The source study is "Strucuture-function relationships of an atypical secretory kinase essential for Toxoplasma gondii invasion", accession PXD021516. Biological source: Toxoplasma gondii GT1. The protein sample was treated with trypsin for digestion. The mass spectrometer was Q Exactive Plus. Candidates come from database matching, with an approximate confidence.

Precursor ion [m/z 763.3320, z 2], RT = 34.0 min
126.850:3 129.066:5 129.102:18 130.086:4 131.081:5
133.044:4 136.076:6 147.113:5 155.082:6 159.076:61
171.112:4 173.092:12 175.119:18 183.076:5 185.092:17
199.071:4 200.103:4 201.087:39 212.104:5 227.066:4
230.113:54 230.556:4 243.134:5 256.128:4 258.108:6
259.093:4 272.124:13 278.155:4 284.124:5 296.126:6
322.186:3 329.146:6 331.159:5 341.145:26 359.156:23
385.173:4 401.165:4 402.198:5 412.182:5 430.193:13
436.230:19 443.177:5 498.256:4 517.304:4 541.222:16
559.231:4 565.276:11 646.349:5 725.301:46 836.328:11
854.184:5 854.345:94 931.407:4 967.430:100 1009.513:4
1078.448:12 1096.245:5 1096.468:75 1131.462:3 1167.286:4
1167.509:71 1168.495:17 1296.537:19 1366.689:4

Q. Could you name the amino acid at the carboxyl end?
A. Arginine, i.e. R.

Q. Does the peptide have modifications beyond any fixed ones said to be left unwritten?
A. Yes, modified as follows: carbamidomethylation on C9.

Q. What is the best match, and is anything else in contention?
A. TGAEAELEC(cam)ENFR
Chance of being right: 0.99

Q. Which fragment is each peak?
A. y1 at 175.119, y2 at 322.186, y3 at 436.230, y4 at 565.276, y5 at 725.301, y6 at 854.345, y7 at 967.430, y8 at 1096.468, y9 at 1167.509, y10 at 1296.537, b2 at 159.076, b3 at 230.113, b4 at 359.156, b5 at 430.193, b6 at 559.231, y6-H2O at 836.328, b3-H2O at 212.104, b4-H2O at 341.145, b5-H2O at 412.182, b6-H2O at 541.222, a2 at 131.081, a4 at 331.159, a5 at 402.198, internal-GA at 129.066, internal-AE-CO at 173.092, internal-AE-H2O at 183.076, internal-AE at 201.087, internal-EL at 243.134, internal-GAE at 258.108, internal-AEA at 272.124, internal-GAEA at 329.146, internal-AEAE at 401.165, C(cam) immonium at 133.044

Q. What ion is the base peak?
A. The peak at m/z 967.430 is the ion y7, which here means the last 7 residues (LECENFR), charge 1+.

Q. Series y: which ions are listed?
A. y1, y2, y3, y4, y5, y6, y7, y8, y9 and y10.

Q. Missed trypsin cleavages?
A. None.